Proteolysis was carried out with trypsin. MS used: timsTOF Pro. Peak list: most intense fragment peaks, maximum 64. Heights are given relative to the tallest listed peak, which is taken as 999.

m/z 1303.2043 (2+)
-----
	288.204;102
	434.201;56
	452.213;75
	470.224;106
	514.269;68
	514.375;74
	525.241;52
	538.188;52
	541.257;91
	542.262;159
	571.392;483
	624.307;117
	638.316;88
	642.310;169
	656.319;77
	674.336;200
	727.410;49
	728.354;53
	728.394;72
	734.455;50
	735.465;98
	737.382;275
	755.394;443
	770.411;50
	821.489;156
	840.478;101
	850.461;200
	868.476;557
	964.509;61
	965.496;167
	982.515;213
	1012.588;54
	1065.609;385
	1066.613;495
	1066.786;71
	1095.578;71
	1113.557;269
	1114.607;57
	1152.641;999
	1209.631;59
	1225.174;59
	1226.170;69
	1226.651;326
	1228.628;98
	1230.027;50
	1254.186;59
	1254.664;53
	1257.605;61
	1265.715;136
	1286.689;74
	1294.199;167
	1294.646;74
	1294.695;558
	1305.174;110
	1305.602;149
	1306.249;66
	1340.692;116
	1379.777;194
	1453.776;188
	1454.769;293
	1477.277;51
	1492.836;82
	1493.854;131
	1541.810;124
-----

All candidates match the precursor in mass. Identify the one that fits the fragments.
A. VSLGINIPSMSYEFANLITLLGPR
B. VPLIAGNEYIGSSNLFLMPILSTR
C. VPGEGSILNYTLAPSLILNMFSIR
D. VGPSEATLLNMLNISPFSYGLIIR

Choice D, VGPSEATLLNMLNISPFSYGLIIR. Count of matched b and y ions: 0 for A, 0 for B, 1 for C and 21 for D.

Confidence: confident
Fragment assignments:
| m/z | ion |
|---|---|
| 288.204 | y2 |
| 452.213 | b5-H2O |
| 470.224 | b5 |
| 514.375 | y4 |
| 541.257 | b6 |
| 571.392 | y5 |
| 624.307 | b7-H2O |
| 642.310 | b7 |
| 734.455 | y6 |
| 737.382 | b8-H2O |
| 755.394 | b8 |
| 821.489 | y7 |
| 840.478 | a9 |
| 850.461 | b9-H2O |
| 868.476 | b9 |
| 964.509 | b10-H2O |
| 965.496 | b10-NH3 |
| 982.515 | b10 |
| 1065.609 | y9 |
| 1066.613 | y9 13C |
| 1113.557 | b11 |
| 1152.641 | y10 |
| 1209.631 | b12-NH3 |
| 1225.174 | y22++ |
| 1226.651 | b12 |
| 1265.715 | y11 |
| 1294.199 | precursor-H2O++ |
| 1294.695 | precursor-NH3++ |
| 1340.692 | b13 |
| 1379.777 | y12 |
| 1453.776 | b14 |
| 1454.769 | b14 13C |
| 1492.836 | y13 |